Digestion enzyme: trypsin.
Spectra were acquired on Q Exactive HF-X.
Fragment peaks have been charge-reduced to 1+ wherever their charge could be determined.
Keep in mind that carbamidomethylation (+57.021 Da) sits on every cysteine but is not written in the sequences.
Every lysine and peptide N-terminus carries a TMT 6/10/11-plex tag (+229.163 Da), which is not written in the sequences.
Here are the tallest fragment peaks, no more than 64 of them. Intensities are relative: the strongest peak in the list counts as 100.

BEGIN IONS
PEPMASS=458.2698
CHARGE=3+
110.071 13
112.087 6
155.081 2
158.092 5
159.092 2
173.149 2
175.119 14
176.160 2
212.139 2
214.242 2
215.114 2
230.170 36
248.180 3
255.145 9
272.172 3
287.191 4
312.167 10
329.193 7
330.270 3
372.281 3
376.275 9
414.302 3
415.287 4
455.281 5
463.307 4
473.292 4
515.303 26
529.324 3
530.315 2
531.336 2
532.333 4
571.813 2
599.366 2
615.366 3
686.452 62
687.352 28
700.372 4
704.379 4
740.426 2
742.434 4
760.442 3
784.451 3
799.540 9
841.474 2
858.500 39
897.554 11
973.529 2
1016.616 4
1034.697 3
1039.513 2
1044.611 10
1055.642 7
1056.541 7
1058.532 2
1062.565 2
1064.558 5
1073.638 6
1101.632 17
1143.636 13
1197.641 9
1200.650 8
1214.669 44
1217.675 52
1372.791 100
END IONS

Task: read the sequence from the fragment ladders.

A precursor at m/z 458.2698 with charge 3+ means a neutral mass of 1371.788 Da.

y series, read from the C-terminus, starting from water plus a proton (19.018):
y1 175.119: +156.101 = R
y2 272.172: +97.053 = P
y3 329.193: +57.021 = G
y4 686.452: +357.259 = K(+229.16)
y6 858.500: +172.048 = maybe D + G; order not shown
y7 973.529: +115.029 = D
Spacing between the final y ion and MH+: 399.27 = maybe A + V, or G + L/I, after taking off the terminal +229.16; order not shown

b fragments, read from the N-terminus, starting with one proton (1.007):
b1 287.191: +286.184 = G with the terminal +229.16
b3 515.303: +228.112 = maybe D + L/I, or E + V, or M + P; order not shown
b5 687.352: +172.049 = maybe D + G; order not shown
b6 1044.611: +357.259 = K(+229.16)
b7 1101.632: +57.021 = G
Step from the last b ion to MH+ less water: 253.15 = maybe P + R; order not shown

The complement of y 973.529 lies 113.08 from b 287.191: L/I

The steps fix GLD{172.049}KGPR, where a mass stands for residues that they leave open. Leu and Ile weigh the same, so both are written L.

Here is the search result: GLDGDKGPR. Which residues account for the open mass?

GD weighs 172.048, for the gap of 172.049.
The peptide's calculated mass is 1371.788 Da.

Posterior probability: 99%
Peak assignments:
112.087 → imm. R-NH3
158.092 → y1-NH3
175.119 → y1
230.170 → tag ion
255.145 → y2-NH3
272.172 → y2
287.191 → b1
312.167 → y3-NH3
329.193 → y3
372.281 → a2
515.303 → b3
530.315 → int. GDK
686.452 → y4
687.352 → b5
784.451 → y5-NH3
841.474 → y6-NH3
858.500 → y6
973.529 → y7
1016.616 → a6
1044.611 → b6
1073.638 → a7
1101.632 → b7
1372.791 → precursor